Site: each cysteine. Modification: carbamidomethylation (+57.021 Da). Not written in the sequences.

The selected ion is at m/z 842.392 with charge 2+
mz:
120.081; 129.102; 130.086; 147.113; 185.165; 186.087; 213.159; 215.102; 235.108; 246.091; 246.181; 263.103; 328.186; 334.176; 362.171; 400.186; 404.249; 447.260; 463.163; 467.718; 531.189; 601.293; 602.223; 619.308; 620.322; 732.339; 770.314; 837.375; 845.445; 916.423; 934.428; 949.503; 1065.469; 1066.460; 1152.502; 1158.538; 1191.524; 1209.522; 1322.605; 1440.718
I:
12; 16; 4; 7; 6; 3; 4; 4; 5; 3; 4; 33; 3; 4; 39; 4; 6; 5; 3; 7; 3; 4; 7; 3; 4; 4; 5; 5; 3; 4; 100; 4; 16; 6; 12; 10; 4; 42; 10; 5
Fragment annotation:
120.081 → immonium F
129.102 → y1-H2O
130.086 → y1-NH3
147.113 → y1
185.165 → internal VL-CO
213.159 → internal VL
215.102 → internal DV
235.108 → a2
246.181 → y2
263.103 → b2
328.186 → internal DVL
334.176 → a3
362.171 → b3
404.249 → y4
467.718 → y9++
531.189 → internal PGCSE
601.293 → b6-H2O
602.223 → internal PGCSEA
619.308 → b6
620.322 → y6
732.339 → b7-H2O
837.375 → y8
916.423 → y9-H2O
934.428 → y9
1065.469 → y10
1152.502 → y11
1209.522 → y12
1322.605 → y13
First choice: FDVLGSMPGCSEASVK 0.99
Calculated mass: 1682.7644 Da; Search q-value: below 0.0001; Source protein: CUB domain-containing protein (NEMVEDRAFT_v1g201700, A7RT04); Position in protein: 165-180; Taxon: Nematostella vectensis; Precursor neutral mass: 1682.769 Da; Residues whose order the peaks leave open: F1-D2, G9-C10, S11-E12, A13-S14

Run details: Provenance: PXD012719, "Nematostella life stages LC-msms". The sample comes from Nematostella vectensis. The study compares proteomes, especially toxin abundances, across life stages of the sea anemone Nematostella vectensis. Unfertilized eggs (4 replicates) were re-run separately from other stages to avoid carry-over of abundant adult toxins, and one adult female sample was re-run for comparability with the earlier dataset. Protease: trypsin. The peptide ions were fragmented by HCD; the mass spectrometer was Q Exactive.